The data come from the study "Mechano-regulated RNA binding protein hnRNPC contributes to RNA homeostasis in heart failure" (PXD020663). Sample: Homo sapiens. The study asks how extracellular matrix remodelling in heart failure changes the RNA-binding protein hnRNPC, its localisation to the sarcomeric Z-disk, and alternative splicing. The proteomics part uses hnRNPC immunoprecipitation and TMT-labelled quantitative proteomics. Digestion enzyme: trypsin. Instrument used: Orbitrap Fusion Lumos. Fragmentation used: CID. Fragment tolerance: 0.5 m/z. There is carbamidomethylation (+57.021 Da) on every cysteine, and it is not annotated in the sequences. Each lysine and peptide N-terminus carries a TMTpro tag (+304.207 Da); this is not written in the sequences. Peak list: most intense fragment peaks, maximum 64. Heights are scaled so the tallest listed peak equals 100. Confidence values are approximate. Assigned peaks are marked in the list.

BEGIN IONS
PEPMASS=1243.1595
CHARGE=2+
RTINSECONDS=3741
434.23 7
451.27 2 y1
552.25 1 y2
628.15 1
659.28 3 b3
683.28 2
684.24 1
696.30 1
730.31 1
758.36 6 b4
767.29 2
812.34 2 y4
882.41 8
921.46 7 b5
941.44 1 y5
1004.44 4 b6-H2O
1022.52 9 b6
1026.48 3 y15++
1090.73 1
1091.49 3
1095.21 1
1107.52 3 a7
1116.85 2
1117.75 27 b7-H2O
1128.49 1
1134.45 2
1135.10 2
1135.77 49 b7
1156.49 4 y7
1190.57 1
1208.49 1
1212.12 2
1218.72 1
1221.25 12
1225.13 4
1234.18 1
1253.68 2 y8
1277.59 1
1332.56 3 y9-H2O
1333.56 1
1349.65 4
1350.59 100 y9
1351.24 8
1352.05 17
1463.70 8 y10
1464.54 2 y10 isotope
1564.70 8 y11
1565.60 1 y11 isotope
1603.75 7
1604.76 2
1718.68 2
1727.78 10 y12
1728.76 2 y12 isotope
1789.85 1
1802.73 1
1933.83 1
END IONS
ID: EPQVYTLPPSQEEMTK [0.99]
Elemental formula: C98[13C]14H179N21[15N]4O35S
Monoisotopic mass: 2484.3067 Da
Precursor error: -0.9 ppm
Backbone bonds with an ion: 12 of 15
Protein: Immunoglobulin heavy constant gamma 4 (IGHG4, P01861)
Position in protein: 225-240
Protein's organism: Homo sapiens
Precursor neutral mass: 2484.304 Da